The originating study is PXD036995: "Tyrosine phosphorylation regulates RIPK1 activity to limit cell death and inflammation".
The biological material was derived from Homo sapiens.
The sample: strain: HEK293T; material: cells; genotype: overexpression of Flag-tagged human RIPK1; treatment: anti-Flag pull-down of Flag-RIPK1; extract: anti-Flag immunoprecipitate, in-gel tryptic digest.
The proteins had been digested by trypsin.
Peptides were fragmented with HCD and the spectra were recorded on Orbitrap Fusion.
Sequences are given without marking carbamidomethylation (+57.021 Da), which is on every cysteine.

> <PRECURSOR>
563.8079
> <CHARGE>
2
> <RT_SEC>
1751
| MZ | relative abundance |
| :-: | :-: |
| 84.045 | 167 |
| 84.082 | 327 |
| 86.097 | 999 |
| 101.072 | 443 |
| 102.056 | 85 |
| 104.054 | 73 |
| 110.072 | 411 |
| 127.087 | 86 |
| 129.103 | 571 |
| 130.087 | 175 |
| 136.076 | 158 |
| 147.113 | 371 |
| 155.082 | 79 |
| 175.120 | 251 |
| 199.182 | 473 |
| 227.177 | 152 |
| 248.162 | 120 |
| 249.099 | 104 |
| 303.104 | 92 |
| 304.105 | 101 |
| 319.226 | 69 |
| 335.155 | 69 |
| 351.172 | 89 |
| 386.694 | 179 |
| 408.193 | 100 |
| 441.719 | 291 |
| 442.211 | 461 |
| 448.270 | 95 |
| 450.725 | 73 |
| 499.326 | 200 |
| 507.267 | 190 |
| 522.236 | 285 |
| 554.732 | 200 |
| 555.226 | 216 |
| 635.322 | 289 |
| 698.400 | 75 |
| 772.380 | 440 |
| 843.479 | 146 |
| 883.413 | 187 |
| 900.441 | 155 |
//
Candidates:
* LLQHLNCTK (99%)
Modifications: only the fixed ones; Chemical formula: C48H83N15O14S; Calculated monoisotopic mass: 1125.5965 Da; Taxon: Homo sapiens; Precursor neutral mass: 1125.601 Da
Marked peaks: imm. L/I at 86.097, y1-H2O at 129.103, a2 at 199.182, y7-NH3^2 at 442.211, imm. Q at 101.072, y6 at 772.380, imm. H at 110.072, y1 at 147.113, imm. K-NH3 at 84.082, y7-H2O^2 at 441.719, y5 at 635.322, y4 at 522.236, y8^2 at 507.267, y7-NH3 at 883.413, y6^2 at 386.694, y1-NH3 at 130.087, imm. Q-NH3 at 84.045, y7 at 900.441, b2 at 227.177, y2 at 248.162, y3 at 408.193, y7^2 at 450.725